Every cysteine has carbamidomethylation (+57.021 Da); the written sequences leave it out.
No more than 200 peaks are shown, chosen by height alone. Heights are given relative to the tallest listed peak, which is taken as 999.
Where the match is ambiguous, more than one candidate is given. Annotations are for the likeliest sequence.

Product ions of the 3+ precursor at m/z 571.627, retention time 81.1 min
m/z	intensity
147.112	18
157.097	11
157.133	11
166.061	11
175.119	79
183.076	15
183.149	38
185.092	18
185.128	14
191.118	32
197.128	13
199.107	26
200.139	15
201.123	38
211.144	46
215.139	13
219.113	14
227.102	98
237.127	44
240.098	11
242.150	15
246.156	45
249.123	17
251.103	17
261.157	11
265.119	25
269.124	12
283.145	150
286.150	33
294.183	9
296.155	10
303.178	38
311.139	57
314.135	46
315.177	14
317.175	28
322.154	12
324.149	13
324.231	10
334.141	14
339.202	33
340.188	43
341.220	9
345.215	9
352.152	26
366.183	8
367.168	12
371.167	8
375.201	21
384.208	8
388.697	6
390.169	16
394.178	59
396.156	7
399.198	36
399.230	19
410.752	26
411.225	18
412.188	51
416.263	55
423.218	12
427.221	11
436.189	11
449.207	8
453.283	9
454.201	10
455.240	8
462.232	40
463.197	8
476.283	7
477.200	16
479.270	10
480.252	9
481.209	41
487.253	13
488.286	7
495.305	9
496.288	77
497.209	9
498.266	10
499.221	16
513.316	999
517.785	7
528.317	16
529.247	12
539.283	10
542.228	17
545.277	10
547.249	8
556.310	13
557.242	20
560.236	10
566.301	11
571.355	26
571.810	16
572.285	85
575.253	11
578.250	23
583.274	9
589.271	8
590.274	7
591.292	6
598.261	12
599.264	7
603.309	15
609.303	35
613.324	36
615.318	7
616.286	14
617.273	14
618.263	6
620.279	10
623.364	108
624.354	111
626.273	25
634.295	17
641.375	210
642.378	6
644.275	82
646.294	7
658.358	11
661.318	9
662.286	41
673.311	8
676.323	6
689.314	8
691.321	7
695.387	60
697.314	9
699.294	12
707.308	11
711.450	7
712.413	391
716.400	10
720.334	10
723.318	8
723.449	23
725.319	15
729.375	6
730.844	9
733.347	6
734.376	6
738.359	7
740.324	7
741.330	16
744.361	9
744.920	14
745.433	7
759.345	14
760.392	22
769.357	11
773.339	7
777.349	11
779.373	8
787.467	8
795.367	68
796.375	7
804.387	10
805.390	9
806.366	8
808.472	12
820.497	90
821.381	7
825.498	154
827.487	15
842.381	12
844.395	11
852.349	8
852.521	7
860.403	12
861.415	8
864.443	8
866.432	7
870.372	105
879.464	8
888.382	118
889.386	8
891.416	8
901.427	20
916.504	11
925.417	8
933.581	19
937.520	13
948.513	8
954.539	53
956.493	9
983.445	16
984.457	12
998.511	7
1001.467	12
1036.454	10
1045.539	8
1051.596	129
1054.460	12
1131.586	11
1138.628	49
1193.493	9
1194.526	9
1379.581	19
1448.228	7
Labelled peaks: 175.119 -> y(1), 303.178 -> y(2), 416.263 -> y(3), 513.316 -> y(4), 641.375 -> y(5), 712.413 -> y(6), 825.498 -> y(7), 954.539 -> y(8), 1051.596 -> y(9), 1138.628 -> y(10), 311.139 -> b(2), 412.188 -> b(3), 575.253 -> b(4), 662.286 -> b(5), 759.345 -> b(6), 888.382 -> b(7), 1001.467 -> b(8), 286.150 -> y(2)-17, 495.305 -> y(4)-18, 496.288 -> y(4)-17, 624.354 -> y(5)-17, 695.387 -> y(6)-17, 808.472 -> y(7)-17, 937.520 -> y(8)-17, 517.785 -> y(9)-17(2+), 394.178 -> b(3)-18, 557.242 -> b(4)-18, 644.275 -> b(5)-18, 741.330 -> b(6)-18, 870.372 -> b(7)-18, 983.445 -> b(8)-18, 283.145 -> a(2), 157.097 -> internal SP-28, 157.133 -> internal IA-28, 183.149 -> internal PL-28, 185.092 -> internal SP, 185.128 -> internal IA, 199.107 -> internal PE-28, 211.144 -> internal PL, 227.102 -> internal PE, 242.150 -> internal LQ, 249.123 -> internal FT, 251.103 -> internal YS, 265.119 -> internal TY, 314.135 -> internal SPE, 334.141 -> internal TYS-18, 339.202 -> internal QPL, 340.188 -> internal PEI, 352.152 -> internal TYS, 411.225 -> internal PEIA, 427.221 -> internal SPEI, 449.207 -> internal TYSP, 477.200 -> internal YSPE, 499.221 -> internal FTYS, 539.283 -> internal PEIAQ, 642.378 -> y(5) 13C, 889.386 -> b(7) 13C
Best match: YFTYSPEIAQPLQR (high)
PTMs: none
Formula: C80H117N19O23
Calculated mass: 1711.8570 Da
Matched intensity: 64%
Bond coverage: 12 of 13
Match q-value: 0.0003
Precursor neutral mass: 1711.859 Da
Specificity: one end was not made by the enzyme
Order not shown by the fragments: Y1-F2

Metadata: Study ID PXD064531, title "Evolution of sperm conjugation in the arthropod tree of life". Enzymatic digestion was performed using trypsin. Acquired on Orbitrap Fusion Lumos.